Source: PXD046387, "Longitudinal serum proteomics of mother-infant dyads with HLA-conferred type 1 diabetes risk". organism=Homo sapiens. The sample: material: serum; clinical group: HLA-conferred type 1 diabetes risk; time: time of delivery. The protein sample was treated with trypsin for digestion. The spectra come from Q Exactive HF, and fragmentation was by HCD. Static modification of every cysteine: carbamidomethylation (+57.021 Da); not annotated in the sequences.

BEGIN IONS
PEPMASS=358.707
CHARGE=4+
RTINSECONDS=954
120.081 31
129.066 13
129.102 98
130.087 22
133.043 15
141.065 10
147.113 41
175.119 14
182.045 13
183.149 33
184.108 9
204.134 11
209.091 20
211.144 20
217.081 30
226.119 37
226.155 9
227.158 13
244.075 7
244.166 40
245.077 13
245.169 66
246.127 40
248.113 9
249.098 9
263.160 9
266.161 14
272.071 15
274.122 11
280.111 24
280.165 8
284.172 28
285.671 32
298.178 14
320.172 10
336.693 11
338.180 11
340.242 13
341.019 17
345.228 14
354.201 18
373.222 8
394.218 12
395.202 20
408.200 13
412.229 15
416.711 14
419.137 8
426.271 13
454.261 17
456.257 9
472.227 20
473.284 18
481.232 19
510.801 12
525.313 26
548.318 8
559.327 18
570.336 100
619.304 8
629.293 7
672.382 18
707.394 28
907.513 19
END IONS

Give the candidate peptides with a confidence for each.
1) ADKPLSIHPQGIR (secure, 99%)

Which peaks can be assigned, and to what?
570.34 -> y(5), 285.67 -> y(5)^2, 707.39 -> y(6), 525.31 -> b(5), 907.51 -> y(8), 473.28 -> y(4), 672.38 -> y(12)-NH3^2, 559.33 -> y(10)^2, 354.20 -> y(6)^2, 454.26 -> y(8)^2, 175.12 -> y(1), 345.23 -> y(3), 298.18 -> int. PLS, 426.27 -> int. KPLS, 510.80 -> y(9)^2, 338.18 -> int. SIH, 320.17 -> int. SIH-H2O, 456.26 -> y(4)-NH3, 263.16 -> b(5)^2, 280.17 -> y(10)^4, 548.32 -> int. PLSIH, 373.22 -> y(10)^3